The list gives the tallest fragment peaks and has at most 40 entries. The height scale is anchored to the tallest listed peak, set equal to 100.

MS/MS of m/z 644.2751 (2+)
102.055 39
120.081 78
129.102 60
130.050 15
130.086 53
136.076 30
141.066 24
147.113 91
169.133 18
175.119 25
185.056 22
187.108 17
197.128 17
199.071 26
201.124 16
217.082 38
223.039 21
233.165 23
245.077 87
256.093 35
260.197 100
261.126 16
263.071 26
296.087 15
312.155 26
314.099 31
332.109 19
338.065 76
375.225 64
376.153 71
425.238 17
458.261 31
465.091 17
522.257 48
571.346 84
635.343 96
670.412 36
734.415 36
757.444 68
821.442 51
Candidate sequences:
1. AC[+47.9847]DESVLM[+15.9949]DLK (prob. 90%)
Modified residues: trioxidation on C2 and oxidation on M8; Elemental formula: C50H86N12O23S2; Precursor error: -1.1 ppm; Matched intensity: 65%; From protein: Probable ATP-dependent RNA helicase DDX41 (DDX41, Q9UJV9); Protein positions: 539-549; Species: Homo sapiens
Peak assignments: [(102.055, "E immonium"), (129.102, "y1-H2O"), (130.086, "y1-NH3"), (147.113, "y1"), (223.039, "b2"), (260.197, "y2"), (314.099, "DES-H2O internal"), (332.109, "DES internal"), (338.065, "b3"), (375.225, "y3"), (376.153, "LM[+15.9949]D internal"), (458.261, "y4-CH4SO"), (522.257, "y4"), (571.346, "y5-CH4SO"), (635.343, "y5"), (670.412, "y6-CH4SO"), (734.415, "y6"), (757.444, "y7-CH4SO"), (821.442, "y7")]

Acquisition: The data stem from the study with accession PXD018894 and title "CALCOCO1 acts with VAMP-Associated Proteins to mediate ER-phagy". Sample from Homo sapiens. Experimental condition: strain: Flp-In T-REx HEK293; material: cell lysate; genotype: stable expression of EGFP-CALCOCO1; treatment: bait: EGFP-CALCOCO1; extract: GFP immunoprecipitate. Protease for the digest: trypsin. Precursors were fragmented using HCD; instrument: Q Exactive.